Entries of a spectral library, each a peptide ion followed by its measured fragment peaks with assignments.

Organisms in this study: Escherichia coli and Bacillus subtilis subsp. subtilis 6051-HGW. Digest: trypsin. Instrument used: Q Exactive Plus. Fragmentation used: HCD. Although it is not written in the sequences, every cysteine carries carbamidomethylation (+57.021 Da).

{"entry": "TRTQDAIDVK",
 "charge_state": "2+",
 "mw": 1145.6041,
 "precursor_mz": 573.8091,
 "ions": {"84.081": [14, "imm K-NH3"], "86.097": [4, "imm L/I"], "95.712": 4, "96.780": 7, "110.072": 20, "129.103": [24, "y1-H2O"], "130.087": [14, "y1-NH3"], "136.075": 13, "147.113": [37, "y1"], "166.061": 24, "209.103": 9, "212.118": 4, "228.171": [7, "y2-H2O"], "232.141": 15, "246.181": [53, "y2"], "257.140": 27, "268.109": 27, "285.135": 100, "347.167": 7, "356.171": 20, "361.208": [7, "y3"], "379.183": 3, "389.147": 3, "449.193": 7, "484.223": 3, "499.732": 24, "545.335": [4, "y5"], "548.262": 3, "555.748": 20, "571.257": 13, "602.288": [13, "b5"], "662.304": 8, "670.330": 4, "673.322": [12, "b6"], "757.353": 4, "786.406": [9, "b7"], "790.362": 42, "861.400": 82, "901.438": [66, "b8"], "1000.495": [10, "b9"]}}
Probability: 0.99

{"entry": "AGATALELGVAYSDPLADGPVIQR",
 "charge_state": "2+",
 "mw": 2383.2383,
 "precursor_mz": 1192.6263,
 "ions": {"175.118": [9, "y1"], "218.745": 4, "301.150": [7, "b4"], "329.897": 5, "371.191": 5, "467.261": [12, "b6-H2O"], "483.215": 6, "525.264": 5, "570.175": 7, "596.307": [12, "b7-H2O"], "614.315": [23, "b7"], "615.310": 6, "669.403": [100, "y6"], "671.334": 6, "679.608": 5, "784.429": [29, "b9"], "855.474": [11, "y8"], "865.475": [8, "b10-H2O"], "883.482": [7, "b10"], "904.528": 7, "1065.601": [79, "y10"], "1180.618": [8, "y11"], "1267.654": [37, "y12"], "1430.714": [50, "y13"], "1431.735": 21, "1501.753": [69, "y14"], "1600.809": [12, "b17"], "1601.842": 8, "1657.845": [61, "y16"], "1770.937": [27, "y17"], "1899.966": [11, "y18"], "1900.992": 6}}
Probability: 0.99